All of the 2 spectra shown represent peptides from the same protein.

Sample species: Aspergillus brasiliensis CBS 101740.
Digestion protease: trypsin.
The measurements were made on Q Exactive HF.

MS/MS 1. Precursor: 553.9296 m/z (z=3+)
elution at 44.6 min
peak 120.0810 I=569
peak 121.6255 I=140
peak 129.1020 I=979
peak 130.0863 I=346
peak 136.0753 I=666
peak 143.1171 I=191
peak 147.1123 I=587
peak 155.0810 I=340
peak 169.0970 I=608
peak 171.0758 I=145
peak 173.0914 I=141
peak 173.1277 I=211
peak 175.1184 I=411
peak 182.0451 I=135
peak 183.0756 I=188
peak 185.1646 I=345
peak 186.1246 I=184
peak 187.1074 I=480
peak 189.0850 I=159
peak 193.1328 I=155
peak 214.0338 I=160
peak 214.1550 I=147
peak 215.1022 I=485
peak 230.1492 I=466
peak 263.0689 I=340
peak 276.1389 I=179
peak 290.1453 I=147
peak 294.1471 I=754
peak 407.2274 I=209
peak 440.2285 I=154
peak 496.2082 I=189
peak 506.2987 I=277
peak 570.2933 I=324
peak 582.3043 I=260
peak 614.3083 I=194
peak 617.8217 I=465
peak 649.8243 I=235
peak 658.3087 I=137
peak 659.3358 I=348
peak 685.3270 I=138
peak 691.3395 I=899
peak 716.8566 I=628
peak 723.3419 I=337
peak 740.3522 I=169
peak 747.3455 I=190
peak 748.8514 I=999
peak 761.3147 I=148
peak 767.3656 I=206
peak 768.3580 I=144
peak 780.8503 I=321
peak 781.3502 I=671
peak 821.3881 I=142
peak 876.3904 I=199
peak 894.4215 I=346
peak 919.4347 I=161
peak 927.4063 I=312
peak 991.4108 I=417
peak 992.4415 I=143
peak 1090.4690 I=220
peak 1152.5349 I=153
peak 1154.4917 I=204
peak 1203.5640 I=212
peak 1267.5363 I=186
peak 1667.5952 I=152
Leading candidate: VDM(ox)AGRDLTDYLM(ox)K
Confidence in the match: almost certain, 99%
Fragment ions:
129.1020 → y1-H2O
130.0863 → y1-NH3
136.0753 → imm(Y)
147.1123 → y1
187.1074 → a2
215.1022 → b2
230.1492 → y2-CH4SO
276.1389 → y2-H2O
294.1471 → y2
407.2274 → y3
506.2987 → y4-CH4SO
570.2933 → y4
582.3043 → y10-CH4SO 2+
614.3083 → y10 2+
617.8217 → y11-CH4SO 2+
649.8243 → y11 2+
685.3270 → y5
691.3395 → y12-CH4SO 2+
723.3419 → y12 2+
748.8514 → y13-CH4SO 2+
761.3147 → b7
768.3580 → y6-H2O
780.8503 → y13 2+
1090.4690 → b10

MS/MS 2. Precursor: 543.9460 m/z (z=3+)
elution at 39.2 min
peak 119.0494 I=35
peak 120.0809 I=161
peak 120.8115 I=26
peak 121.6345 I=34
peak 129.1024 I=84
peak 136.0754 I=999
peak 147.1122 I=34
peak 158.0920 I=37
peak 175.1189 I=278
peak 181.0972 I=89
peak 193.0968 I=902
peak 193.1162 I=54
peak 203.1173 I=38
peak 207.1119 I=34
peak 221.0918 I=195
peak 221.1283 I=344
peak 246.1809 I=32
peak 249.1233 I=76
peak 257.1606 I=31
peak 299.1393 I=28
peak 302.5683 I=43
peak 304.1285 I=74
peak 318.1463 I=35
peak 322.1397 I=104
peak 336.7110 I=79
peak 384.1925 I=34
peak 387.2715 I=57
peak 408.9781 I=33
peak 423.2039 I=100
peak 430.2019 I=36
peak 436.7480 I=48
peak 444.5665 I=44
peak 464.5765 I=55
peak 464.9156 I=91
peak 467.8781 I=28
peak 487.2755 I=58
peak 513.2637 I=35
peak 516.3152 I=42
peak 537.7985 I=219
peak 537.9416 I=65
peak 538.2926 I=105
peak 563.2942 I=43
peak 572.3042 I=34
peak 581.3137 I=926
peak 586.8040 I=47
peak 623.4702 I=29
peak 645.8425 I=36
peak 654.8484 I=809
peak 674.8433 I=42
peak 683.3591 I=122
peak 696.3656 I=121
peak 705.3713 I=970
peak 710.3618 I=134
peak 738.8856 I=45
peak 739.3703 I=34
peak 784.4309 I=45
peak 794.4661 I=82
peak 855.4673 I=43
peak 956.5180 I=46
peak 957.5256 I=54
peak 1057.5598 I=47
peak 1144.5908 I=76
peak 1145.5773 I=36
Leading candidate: GYTFSTTAEREIVR
Confidence in the match: almost certain, 99%
Fragment ions:
120.0809 → imm(F)
136.0754 → imm(Y)
158.0920 → y1-NH3
175.1189 → y1
193.0968 → a2
221.0918 → b2
221.1283 → TF-CO internal
249.1233 → TF internal
257.1606 → y2-NH3
304.1285 → b3-H2O
322.1397 → b3
336.7110 → y5 2+
387.2715 → y3
436.7480 → y7 2+
487.2755 → y8 2+
516.3152 → y4
537.7985 → y9 2+
537.9416 → parent-H2O 3+
572.3042 → y10-H2O 2+
581.3137 → y10 2+
645.8425 → y11-H2O 2+
654.8484 → y11 2+
696.3656 → y12-H2O 2+
705.3713 → y12 2+
784.4309 → y6-NH3
855.4673 → y7-NH3
956.5180 → y8-NH3
957.5256 → y8-NH3 isotope
1057.5598 → y9-NH3
1144.5908 → y10-NH3

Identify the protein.
Actin, gamma (ASPBRDRAFT_46489, A0A1L9UBY1).

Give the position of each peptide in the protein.
VDMAGRDLTDYLMK (178-191), GYTFSTTAEREIVR (197-210).

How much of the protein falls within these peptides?
7% coverage, from 28 of 375 residues.